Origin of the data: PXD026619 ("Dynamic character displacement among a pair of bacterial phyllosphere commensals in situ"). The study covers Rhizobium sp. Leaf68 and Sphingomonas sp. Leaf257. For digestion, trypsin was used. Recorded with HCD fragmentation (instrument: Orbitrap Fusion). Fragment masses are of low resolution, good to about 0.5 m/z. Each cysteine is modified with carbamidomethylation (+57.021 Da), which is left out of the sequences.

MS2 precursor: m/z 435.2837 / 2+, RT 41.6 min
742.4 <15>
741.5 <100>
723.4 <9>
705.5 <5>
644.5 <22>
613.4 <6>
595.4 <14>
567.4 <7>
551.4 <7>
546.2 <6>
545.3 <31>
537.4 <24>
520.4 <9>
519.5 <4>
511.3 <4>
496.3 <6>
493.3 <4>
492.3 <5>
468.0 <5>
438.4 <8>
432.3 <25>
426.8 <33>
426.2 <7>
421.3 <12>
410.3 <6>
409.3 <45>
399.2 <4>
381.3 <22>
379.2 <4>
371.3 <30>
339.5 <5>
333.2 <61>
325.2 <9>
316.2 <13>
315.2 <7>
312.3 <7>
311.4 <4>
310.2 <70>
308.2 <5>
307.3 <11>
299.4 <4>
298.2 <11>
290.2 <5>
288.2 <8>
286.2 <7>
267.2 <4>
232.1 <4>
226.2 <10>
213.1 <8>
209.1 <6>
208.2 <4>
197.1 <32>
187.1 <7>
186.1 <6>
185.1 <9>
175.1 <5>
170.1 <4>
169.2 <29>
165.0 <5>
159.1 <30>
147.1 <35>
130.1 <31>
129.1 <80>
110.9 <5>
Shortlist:
- KPVLVWK (secure)
Mods: none
Monoisotopic mass: 868.5535 Da
Precursor error: -0.7 ppm
Explained intensity: 55%
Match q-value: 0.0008
Precursor neutral mass: 868.553 Da
Order taken from the database: none
Assignments:
741.5  y6
129.1  y1-H2O
333.2  y2
147.1  y1
545.3  y4
371.3  y6²⁺
159.1  W immonium
432.3  y3
537.4  b5
644.5  y5
742.4  y6+i
316.2  y2-NH3
421.3  b4-NH3
307.3  b3-H2O
226.2  b2
520.4  b5-NH3
325.2  b3
723.4  b6
438.4  b4
315.2  y2-H2O
546.2  y4+i
209.1  b2-NH3
705.5  b6-H2O
208.2  b2-H2O